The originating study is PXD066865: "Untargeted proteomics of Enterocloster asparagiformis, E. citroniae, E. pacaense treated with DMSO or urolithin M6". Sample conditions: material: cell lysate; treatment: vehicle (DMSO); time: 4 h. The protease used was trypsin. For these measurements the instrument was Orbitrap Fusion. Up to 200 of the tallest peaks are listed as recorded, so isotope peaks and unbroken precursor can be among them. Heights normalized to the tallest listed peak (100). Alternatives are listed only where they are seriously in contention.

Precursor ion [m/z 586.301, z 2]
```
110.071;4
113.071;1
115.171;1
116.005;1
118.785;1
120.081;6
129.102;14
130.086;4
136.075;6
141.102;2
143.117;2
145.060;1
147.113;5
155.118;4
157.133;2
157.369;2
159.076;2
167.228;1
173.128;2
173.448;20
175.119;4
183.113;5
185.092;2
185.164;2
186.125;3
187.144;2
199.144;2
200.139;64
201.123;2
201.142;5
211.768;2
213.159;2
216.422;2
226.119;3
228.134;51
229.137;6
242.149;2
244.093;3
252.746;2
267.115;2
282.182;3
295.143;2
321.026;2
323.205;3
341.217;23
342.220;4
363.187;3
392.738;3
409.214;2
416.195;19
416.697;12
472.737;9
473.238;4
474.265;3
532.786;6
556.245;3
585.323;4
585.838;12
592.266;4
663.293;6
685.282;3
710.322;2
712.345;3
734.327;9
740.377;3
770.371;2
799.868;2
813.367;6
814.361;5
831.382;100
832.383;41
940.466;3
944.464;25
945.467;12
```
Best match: NILPAANDSEK [99%]
Modifications: none; Matched intensity: 73%; Bonds covered: 6 of 10; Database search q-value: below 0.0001; Protein's organism: Enterocloster hominis; Observed mass: 1170.587 Da
Fragment matches:
147.11 → y1
363.19 → y3
663.29 → y6
734.33 → y7
831.38 → y8
416.20 → y8²⁺
944.46 → y9
472.74 → y9²⁺
228.13 → b2
341.22 → b3
129.10 → y1-H2O
130.09 → y1-NH3
813.37 → y8-H2O
323.21 → b3-H2O
200.14 → a2
282.18 → internal LPA
201.14 → a2 isotope
229.14 → b2 isotope
342.22 → b3 isotope
416.70 → y8²⁺ isotope
473.24 → y9²⁺ isotope
832.38 → y8 isotope
945.47 → y9 isotope